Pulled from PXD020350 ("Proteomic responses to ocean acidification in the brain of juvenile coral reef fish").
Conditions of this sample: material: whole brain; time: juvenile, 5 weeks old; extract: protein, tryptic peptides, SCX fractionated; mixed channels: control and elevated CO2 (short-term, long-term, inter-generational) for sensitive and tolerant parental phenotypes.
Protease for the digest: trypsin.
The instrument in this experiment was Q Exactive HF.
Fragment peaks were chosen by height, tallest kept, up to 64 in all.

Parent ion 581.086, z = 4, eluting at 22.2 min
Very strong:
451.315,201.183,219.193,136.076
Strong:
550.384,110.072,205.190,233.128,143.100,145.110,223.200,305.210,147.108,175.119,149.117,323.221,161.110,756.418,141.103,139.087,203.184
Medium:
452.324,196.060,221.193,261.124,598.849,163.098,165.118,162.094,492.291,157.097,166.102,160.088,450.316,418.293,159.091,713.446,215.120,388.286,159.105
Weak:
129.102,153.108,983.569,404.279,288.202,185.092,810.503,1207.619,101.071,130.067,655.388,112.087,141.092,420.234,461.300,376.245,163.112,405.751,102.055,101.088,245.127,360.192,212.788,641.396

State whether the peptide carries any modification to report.
Yes. Mods: an iTRAQ 8-plex tag on the N-terminus, an iTRAQ 8-plex tag on K1 and an iTRAQ 8-plex tag on K13.

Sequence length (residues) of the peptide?
It contains 13 residues.

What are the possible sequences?
#1 [iTRAQ8plex]-K[iTRAQ8plex]MDVGGLSDPYVK[iTRAQ8plex], probability 0.99

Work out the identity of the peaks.
136.08 (imm Y); 305.21 (intact tag); 360.19 (int(PYV)); 405.75 (y4^2); 451.32 (y1); 492.29 (b3^2); 550.38 (y2); 598.85 (b6^2); 655.39 (b7^2); 713.45 (y3); 756.42 (b9^2); 810.50 (y4); 983.57 (b3)

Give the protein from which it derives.
Synaptotagmin (A0A3Q1F462), residues 335 to 347 (shared; other genes: 4).

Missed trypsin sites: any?
1 found, after K1.